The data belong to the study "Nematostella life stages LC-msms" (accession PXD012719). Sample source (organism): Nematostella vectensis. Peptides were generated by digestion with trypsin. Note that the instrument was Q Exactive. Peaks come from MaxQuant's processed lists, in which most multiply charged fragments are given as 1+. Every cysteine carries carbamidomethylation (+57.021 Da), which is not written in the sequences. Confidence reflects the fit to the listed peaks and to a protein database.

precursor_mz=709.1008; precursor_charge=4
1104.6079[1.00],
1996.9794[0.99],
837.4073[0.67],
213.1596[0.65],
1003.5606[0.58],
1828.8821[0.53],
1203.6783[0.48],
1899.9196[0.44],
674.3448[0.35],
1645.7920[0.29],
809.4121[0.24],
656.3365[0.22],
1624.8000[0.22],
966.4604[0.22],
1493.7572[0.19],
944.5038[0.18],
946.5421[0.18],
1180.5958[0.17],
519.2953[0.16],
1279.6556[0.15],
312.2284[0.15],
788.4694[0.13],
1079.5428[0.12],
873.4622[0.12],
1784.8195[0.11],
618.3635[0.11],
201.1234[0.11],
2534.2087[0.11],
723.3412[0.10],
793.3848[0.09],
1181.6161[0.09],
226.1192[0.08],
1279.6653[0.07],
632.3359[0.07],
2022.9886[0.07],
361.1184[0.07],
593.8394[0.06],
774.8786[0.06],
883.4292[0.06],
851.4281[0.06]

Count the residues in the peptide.
Number of residues: 25.

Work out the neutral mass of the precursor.
Multiplying (m/z − 1.00728) by 4 gives a neutral mass of 2832.374 Da.

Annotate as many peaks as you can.
ion	m/z
internal VT	201.1234
internal PAG	226.1192
b6-H2O	656.3365
b6	674.3448
y6	723.3412
a7	809.4121
b7	837.4073
y7	851.4281
y8	966.4604
y9	1079.5428
y10	1180.5958
y11	1279.6653
y13	1493.7572
y14	1624.8000
y16	1828.8821
y17	1899.9196
y18	1996.9794

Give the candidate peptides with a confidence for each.
VRTDTTYPAGFMDVVTIDKTGENFR - 99%

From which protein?
40S ribosomal protein S4 (NEMVEDRAFT_v1g173646, A7SRV8), residues 76 to 100.

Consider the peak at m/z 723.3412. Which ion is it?
At m/z 723.3412: y6, corresponding to the last 6 residues (TGENFR), charge 1+.

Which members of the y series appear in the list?
y6, y7, y8, y9, y10, y11, y13, y14, y16, y17 and y18.

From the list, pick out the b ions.
b6 and b7.